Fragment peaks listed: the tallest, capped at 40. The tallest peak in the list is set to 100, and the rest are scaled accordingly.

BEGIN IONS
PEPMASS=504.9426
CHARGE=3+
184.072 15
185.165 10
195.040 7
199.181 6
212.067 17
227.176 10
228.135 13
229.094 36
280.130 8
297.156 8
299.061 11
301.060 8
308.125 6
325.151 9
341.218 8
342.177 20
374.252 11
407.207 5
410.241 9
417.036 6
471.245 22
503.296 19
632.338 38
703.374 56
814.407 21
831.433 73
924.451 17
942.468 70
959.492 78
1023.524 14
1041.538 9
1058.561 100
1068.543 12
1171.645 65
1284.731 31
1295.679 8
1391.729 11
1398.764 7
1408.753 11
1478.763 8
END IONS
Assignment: NNLLVQQAEEARK
Certainty: 0.99
Chemical formula: C63H109N21O22 | Calculated monoisotopic mass: 1511.8056 Da | Precursor error: +0.2 ppm | Residues the ladder does not order: A11-K13
Assigned peaks: 374.252 y3 | 503.296 y4 | 632.338 y5 | 703.374 y6 | 831.433 y7 | 959.492 y8 | 1058.561 y9 | 1171.645 y10 | 1284.731 y11 | 1398.764 y12 | 229.094 b2 | 342.177 b3 | 814.407 y7-17 | 942.468 y8-17 | 471.245 y8-18(2+) | 1041.538 y9-17 | 212.067 b2-17 | 325.151 b3-17 | 199.181 internal LL-28 | 227.176 internal LL | 228.135 internal NL | 341.218 internal NLL

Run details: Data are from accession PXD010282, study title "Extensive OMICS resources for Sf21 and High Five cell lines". The study's record names Spodoptera frugiperda and Trichoplusia ni. Recorded for this sample: strain: High Five; material: cells; extract: tryptic peptides, high pH reversed-phase prefractionated; method: MaxQuant Andromeda peak list, HCD FTMS. The digesting enzyme was trypsin. These are deconvoluted peaks, so an ion of higher charge, the precursor included, can appear at its 1+ m/z.